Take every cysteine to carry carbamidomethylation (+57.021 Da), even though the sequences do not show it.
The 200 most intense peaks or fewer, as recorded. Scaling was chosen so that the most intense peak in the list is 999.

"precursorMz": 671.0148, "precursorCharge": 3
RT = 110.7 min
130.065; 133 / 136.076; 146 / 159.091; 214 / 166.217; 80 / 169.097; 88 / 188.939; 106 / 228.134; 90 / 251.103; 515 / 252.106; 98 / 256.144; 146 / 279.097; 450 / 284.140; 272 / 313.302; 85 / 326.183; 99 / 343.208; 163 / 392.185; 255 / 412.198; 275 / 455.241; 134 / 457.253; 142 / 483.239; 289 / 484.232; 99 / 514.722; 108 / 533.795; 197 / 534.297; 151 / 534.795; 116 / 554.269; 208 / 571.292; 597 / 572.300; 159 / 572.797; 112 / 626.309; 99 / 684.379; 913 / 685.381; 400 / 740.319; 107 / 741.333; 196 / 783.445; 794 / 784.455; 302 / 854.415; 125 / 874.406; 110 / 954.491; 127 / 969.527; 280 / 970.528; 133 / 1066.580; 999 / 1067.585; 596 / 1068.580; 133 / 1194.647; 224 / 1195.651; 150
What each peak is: imm(Y) (136.076); imm(W) (159.091); int. AP (169.097); int. IN (228.134); a_2 (251.103); a_2 M+1 (252.106); int. PW-CO (256.144); b_2 (279.097); int. PW (284.140); y_3-NH3 (326.183); y_3 (343.208); b_3 (392.185); int. PAWG (412.198); y_4 (457.253); int. PAWGA (483.239); y_9^2+ (533.795); y_9^2+ M+1 (534.297); y_9^2+ M+2 (534.795); y_5-NH3 (554.269); y_5 (571.292); y_5 M+1 (572.300); y_6 (684.379); y_6 M+1 (685.381); y_7 (783.445); y_7 M+1 (784.455); b_8 (874.406); y_8 (969.527); y_8 M+1 (970.528); y_9 (1066.580); y_9 M+1 (1067.585); y_9 M+2 (1068.580); y_11 (1194.647); y_11 M+1 (1195.651)
ID: N(deam)YLAPAWGAPWVINNPAR (85%)
Precursor mass error: +5.7 ppm; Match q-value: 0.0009

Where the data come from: organism=Rattus norvegicus. Protease for the digest: trypsin. These are HCD spectra acquired on Orbitrap Exploris 480.